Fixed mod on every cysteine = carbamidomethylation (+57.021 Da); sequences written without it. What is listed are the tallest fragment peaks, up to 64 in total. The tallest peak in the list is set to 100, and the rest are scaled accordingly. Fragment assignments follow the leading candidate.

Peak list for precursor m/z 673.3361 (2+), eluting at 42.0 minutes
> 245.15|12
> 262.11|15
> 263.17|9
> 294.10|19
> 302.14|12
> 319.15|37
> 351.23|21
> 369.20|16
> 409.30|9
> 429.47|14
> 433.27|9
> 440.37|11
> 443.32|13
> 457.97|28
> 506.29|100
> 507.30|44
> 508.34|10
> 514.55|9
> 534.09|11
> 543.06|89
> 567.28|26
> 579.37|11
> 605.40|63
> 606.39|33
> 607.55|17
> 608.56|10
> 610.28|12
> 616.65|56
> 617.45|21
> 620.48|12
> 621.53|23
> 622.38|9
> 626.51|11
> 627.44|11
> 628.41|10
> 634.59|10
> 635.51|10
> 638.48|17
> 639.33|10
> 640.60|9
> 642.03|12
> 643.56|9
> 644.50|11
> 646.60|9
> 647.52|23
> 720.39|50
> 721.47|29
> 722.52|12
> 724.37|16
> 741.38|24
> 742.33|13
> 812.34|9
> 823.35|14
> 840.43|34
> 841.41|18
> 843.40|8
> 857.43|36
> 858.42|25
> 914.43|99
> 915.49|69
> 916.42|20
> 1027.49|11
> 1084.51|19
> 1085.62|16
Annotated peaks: y3 (409.30) | y4 (506.29) | y5 (605.40) | y6 (720.39) | y7 (857.43) | y7^2 (429.47) | y8 (914.43) | y8^2 (457.97) | y9 (1027.49) | y10 (1084.51) | y10^2 (543.06) | y11^2 (616.65) | b2 (262.11) | b3 (319.15) | b7 (741.38) | b8 (840.43) | b2-NH3 (245.15) | b3-NH3 (302.14) | b7-NH3 (724.37) | b8-NH3 (823.35) | y4 isotope (507.30) | y5 isotope (606.39) | y6 isotope (721.47) | b7 isotope (742.33) | b8 isotope (841.41) | y7 isotope (858.42) | y8 isotope (915.49) | y10 isotope (1085.62)
Proposed sequence: NFGIGHDVPYAR
Reliability: high, 99%
Modifications: none; Mass error: +0.1 ppm; Bond coverage: 9 of 11; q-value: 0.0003; Organism: Trypanosoma cruzi; Neutral mass: 1344.658 Da; Order taken from the database: Y10-R12

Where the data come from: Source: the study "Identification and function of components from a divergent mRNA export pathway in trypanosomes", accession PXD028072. Taxonomy: Trypanosoma cruzi Dm28c. The sample: strain: Dm28c; genotype: wild type. The protease here was trypsin. MS/MS acquired on LTQ Orbitrap XL ETD. Fragments were measured at unit resolution, so match them within 0.5 m/z.